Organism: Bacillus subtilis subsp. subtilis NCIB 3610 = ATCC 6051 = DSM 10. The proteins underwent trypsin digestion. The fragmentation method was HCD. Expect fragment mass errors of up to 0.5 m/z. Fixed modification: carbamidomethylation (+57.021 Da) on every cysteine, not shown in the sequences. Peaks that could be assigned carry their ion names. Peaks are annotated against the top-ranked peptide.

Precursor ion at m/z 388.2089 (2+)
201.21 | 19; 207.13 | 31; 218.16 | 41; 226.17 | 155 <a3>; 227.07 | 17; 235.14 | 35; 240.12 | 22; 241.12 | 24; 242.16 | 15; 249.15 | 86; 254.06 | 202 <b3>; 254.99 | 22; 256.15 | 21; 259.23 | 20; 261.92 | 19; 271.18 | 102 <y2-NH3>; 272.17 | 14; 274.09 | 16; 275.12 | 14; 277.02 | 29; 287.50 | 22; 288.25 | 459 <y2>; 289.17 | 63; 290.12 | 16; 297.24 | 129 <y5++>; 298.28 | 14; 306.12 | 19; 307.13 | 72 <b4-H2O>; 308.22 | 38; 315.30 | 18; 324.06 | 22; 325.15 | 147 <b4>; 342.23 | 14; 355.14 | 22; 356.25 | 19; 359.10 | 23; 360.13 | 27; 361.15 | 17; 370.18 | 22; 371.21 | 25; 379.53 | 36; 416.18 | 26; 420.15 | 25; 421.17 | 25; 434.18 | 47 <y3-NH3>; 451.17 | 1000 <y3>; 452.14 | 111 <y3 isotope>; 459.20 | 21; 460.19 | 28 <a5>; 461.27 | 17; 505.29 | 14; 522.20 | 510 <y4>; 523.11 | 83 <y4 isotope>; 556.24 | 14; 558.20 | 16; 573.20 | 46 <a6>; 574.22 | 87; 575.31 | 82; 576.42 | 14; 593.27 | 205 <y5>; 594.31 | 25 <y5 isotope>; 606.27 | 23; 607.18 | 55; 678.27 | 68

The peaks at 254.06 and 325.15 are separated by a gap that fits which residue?
The residue mass of alanine (A) is 71.04, which matches the gap of 71.09.

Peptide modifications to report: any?
Yes, report cyclisation to pyroglutamate on the N-terminus.

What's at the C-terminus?
R = arginine.

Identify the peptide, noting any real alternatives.
[Gln->pyro-Glu]-QAAAYIR
Certainty: probable, 95%
Other candidates: none in contention